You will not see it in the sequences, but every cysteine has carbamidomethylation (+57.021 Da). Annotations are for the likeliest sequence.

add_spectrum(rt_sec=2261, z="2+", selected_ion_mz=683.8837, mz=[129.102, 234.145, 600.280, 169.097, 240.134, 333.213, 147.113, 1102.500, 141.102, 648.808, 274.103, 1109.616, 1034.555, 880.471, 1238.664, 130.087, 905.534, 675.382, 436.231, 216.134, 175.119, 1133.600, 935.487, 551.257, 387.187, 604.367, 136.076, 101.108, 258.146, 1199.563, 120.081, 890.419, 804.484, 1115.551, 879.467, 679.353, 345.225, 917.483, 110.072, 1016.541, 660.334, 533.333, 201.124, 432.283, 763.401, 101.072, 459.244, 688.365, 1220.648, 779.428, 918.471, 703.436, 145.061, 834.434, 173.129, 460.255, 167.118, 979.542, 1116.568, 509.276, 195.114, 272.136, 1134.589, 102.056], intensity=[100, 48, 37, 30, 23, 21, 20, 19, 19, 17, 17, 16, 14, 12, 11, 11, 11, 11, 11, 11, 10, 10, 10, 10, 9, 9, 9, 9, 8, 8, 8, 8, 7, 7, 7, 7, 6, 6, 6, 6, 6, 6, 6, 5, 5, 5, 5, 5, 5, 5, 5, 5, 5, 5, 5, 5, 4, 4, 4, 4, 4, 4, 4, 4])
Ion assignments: [(129.102, "y1-H2O"), (234.145, "y2"), (240.134, "b2-H2O"), (333.213, "y3"), (147.113, "y1"), (1109.616, "y11"), (1034.555, "b10"), (1238.664, "y12"), (130.087, "y1-NH3"), (905.534, "y9"), (216.134, "y2-H2O"), (935.487, "b9"), (604.367, "y6"), (101.108, "a1"), (258.146, "b2"), (120.081, "imm. F"), (804.484, "y8"), (917.483, "b9-H2O"), (1016.541, "b10-H2O"), (533.333, "y5"), (201.124, "int TV"), (432.283, "y4"), (763.401, "b7"), (459.244, "b9-H2O++"), (1220.648, "b12"), (703.436, "y7"), (834.434, "b8"), (173.129, "int TV-CO"), (102.056, "imm. E")]
Hits:
1. KEGFTTVATVVSK, probability 99%
Formula: C61H103N15O20
Precursor mass error: +1.8 ppm
Share of listed intensity explained: 55%
Cleavages seen: 11 of 12
Source protein: Acetyltransferase, GNAT family (MXAN_6704, Q1CXQ2)
Observed mass: 1365.753 Da
Likely interfering peptide: SGELVTVKDGFGR, charge 2, m/z 682.86; its peaks: b2 145.061, y1 175.119, b3 274.103, b4 387.187, y4 436.231, y5 551.257, y6 679.353, y8 879.467

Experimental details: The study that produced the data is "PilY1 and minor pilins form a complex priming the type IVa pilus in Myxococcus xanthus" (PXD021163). Organism of origin: Myxococcus xanthus DK 1622. Sample details: strain: DK1622 derivative. Proteolysis was carried out with trypsin. Which instrument? Q Exactive.